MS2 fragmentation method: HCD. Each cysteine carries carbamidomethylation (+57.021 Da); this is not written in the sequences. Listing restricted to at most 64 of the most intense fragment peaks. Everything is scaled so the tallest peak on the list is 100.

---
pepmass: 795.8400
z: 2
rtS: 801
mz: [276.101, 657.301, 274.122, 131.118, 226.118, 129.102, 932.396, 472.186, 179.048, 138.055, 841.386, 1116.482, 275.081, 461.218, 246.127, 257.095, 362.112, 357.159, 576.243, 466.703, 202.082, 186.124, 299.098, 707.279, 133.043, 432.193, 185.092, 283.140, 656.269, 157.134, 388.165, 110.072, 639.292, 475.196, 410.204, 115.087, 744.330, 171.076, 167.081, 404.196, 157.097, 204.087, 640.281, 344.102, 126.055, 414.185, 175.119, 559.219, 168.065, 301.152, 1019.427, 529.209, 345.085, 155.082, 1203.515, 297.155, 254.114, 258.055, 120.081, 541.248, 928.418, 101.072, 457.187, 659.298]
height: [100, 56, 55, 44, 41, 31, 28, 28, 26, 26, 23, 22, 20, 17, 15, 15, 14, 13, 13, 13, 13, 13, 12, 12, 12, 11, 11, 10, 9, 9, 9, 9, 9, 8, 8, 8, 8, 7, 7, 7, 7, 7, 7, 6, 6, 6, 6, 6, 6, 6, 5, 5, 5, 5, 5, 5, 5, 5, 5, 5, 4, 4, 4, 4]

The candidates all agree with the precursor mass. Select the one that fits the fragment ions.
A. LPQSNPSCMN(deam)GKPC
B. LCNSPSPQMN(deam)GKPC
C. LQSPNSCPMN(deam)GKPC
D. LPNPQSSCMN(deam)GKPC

Best fit: B
b and y ions matched in the spectrum: 6 for A, 14 for B, 6 for C and 6 for D.

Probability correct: 0.99
Annotation: [(276.101, "y(2)"), (657.301, "int PQMN(deam)GK"), (274.122, "b(2)"), (932.396, "y(8)"), (472.186, "int PQMN(deam)"), (179.048, "y(1)"), (1116.482, "y(10)"), (461.218, "y(4)"), (246.127, "a(2)"), (362.112, "int CNS"), (357.159, "int PQM"), (576.243, "y(5)"), (466.703, "y(8)++"), (707.279, "y(6)"), (133.043, "imm C(cam)"), (432.193, "int MN(deam)GK"), (656.269, "int PSPQMN(deam)"), (388.165, "b(3)"), (475.196, "b(4)"), (410.204, "int PSPQ"), (404.196, "y(3)"), (344.102, "int CNS-H2O"), (559.219, "y(5)-NH3"), (301.152, "int N(deam)GK"), (1019.427, "y(9)"), (529.209, "int PQMN(deam)G"), (1203.515, "y(11)"), (101.072, "imm Q"), (457.187, "b(4)-H2O")]